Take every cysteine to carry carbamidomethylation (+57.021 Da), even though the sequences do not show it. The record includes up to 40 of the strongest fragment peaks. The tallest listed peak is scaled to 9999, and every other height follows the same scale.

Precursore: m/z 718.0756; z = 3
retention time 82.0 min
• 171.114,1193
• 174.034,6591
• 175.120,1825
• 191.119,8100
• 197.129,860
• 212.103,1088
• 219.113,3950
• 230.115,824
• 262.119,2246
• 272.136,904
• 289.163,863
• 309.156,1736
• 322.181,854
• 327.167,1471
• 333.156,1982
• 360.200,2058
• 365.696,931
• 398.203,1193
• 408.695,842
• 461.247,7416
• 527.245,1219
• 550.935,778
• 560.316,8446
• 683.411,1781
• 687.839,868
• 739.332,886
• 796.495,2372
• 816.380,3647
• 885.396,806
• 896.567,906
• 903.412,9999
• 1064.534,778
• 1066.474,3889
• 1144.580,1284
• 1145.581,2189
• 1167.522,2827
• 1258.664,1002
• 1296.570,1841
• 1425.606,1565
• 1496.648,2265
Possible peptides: unassigned

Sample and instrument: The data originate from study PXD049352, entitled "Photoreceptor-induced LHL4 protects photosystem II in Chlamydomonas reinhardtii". In terms of species, the sample is from Chlamydomonas reinhardtii. Protein cleavage by trypsin. The experiment used Orbitrap Exploris 480 as its mass spectrometer.